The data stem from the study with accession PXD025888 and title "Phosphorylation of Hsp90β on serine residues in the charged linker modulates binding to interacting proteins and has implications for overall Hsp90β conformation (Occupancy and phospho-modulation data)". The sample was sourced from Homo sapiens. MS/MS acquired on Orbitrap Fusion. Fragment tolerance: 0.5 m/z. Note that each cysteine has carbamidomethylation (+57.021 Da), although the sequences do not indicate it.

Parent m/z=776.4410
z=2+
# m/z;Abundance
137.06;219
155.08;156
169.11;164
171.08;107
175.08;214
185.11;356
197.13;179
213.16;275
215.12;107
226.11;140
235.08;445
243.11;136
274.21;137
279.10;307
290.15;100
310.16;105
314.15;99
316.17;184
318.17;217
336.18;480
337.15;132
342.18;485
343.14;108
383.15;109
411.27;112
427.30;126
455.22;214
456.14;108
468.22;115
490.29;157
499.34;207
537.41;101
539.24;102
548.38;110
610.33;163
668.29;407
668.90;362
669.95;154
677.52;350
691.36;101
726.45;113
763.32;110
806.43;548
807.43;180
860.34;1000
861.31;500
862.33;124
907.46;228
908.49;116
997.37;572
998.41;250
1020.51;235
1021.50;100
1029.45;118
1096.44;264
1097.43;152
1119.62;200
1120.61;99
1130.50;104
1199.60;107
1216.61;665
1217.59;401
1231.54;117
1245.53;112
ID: TPHPVLTPVAANQAK(+8) (prob. 99%)
Elemental formula: C63[13C]6H114N18[15N]2O20; Mass error: +0.9 ppm; Backbone bonds with an ion: 11 of 14; Measured neutral mass: 1550.867 Da
Peak labels: {"137.06": "y1-H2O", "155.08": "y1", "171.08": "a2", "226.11": "y2", "318.17": "b3-H2O", "336.18": "b3", "468.22": "y4", "539.24": "y5", "610.33": "y6", "677.52": "y13(2+)", "806.43": "y8", "807.43": "y8 13C", "907.46": "y9", "908.49": "y9 13C", "1020.51": "y10", "1021.50": "y10 13C", "1119.62": "y11", "1120.61": "y11 13C", "1199.60": "y12-NH3", "1216.61": "y12", "1217.59": "y12 13C"}